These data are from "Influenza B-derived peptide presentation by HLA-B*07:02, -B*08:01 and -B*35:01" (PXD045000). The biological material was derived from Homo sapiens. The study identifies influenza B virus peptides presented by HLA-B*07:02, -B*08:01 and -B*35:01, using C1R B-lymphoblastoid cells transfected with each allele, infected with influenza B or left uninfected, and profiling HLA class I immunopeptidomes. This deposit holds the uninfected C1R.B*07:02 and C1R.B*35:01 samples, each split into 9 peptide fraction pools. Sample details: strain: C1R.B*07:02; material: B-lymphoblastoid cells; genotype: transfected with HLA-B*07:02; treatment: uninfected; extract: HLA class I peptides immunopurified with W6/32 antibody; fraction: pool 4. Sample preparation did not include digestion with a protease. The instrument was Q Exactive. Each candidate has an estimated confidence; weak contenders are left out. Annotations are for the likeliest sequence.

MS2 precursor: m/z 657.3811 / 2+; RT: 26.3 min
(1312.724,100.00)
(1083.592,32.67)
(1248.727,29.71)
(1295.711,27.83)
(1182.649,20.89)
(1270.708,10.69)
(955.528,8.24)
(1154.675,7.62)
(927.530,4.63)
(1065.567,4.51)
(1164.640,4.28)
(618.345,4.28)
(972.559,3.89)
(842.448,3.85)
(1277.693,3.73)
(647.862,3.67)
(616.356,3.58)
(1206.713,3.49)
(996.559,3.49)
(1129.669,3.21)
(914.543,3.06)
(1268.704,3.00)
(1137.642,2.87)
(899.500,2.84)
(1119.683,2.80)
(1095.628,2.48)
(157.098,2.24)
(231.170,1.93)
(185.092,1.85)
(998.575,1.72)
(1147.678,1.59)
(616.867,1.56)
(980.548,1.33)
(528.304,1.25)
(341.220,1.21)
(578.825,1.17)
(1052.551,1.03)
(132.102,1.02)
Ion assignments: 1083.592 is b10, 1182.649 is b11, 955.528 is b9, 1164.640 is b11-H2O, 842.448 is b8, 1129.669 is y10, 914.543 is y8, 157.098 is a2, 231.170 is y2, 185.092 is b2, 341.220 is y3-H2O, 132.102 is y1
Rank 1: SPSKTRGQIQVI (confident)
Formula: C56H100N18O18
Precursor mass error: +1.0 ppm
Matched intensity: 26%
Backbone bonds with an ion: 6 of 11
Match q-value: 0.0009
Source protein: Thymidine kinase, cytosolic (TK1, P04183)
Organism: Homo sapiens